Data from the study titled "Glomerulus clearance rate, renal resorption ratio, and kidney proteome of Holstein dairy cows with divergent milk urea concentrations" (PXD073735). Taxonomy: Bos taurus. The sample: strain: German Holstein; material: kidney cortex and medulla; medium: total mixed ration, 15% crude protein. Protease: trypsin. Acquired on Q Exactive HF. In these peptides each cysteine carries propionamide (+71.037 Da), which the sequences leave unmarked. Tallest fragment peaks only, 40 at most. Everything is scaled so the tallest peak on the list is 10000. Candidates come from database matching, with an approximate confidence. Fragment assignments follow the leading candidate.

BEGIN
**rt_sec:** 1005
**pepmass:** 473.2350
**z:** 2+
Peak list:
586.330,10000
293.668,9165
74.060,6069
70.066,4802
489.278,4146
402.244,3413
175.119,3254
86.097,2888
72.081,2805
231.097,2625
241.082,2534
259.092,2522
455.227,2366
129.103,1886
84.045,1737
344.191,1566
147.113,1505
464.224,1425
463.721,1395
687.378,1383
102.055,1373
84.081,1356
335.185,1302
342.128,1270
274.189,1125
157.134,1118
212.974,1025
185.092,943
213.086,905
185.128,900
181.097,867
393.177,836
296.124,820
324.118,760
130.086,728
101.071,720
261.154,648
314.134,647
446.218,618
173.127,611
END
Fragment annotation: imm(P) (70.066), imm(V) (72.081), imm(T) (74.060), imm(E-H2O) (84.045), a1 (102.055), y1 (175.119), int. PS (185.092), a2 (231.097), b2-H2O (241.082), b2 (259.092), y2 (274.189), y6++ (293.668), y7-H2O++ (335.185), b3-H2O (342.128), y7++ (344.191), y4 (402.244), prec-H2O++ (464.224), y5 (489.278), y6 (586.330), y7 (687.378)
Peptide: EETPSGAVR (0.99)
Modifications: none
Formula: C38H64N12O16
Theoretical neutral mass: 944.4563 Da
Explained intensity: 74%
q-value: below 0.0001
Protein match: RAB3 GTPase activating non-catalytic protein subunit 2 (RAB3GAP2, A0AAA9T768)
Position in protein: 27-35
Species: Bos taurus
Measured neutral mass: 944.455 Da
Order not fixed by the main ion series: G6-A7